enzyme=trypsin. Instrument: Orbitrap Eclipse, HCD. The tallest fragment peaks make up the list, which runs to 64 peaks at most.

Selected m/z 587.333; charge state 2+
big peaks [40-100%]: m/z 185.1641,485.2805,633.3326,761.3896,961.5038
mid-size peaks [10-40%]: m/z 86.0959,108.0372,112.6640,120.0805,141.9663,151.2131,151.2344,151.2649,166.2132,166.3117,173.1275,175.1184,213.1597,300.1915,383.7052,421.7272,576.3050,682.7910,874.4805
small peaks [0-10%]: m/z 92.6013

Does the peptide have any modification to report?
The answer is no.

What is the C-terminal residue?
Arginine, R.

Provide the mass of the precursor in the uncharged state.
With 1.00728 as the proton mass, (m/z − 1.00728) × 2 = 1172.651 Da.

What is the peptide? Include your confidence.
VLSLQGNSSIR (99%)

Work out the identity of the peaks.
{"175.1184": "y1 +R", "576.3050": "y5", "633.3326": "y6 +G", "761.3896": "y7 +Q", "874.4805": "y8 +L", "961.5038": "y9 +S", "213.1597": "b2 +VL", "300.1915": "b3 +S", "185.1641": "a2", "86.0959": "imm L/I"}

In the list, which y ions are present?
y1, y5, y6, y7, y8 and y9.

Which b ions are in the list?
b2 and b3.

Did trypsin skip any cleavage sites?
None were missed.

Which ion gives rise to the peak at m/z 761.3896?
Peak m/z 761.3896 -> y7: the last 7 residues (QGNSSIR), charge 1+.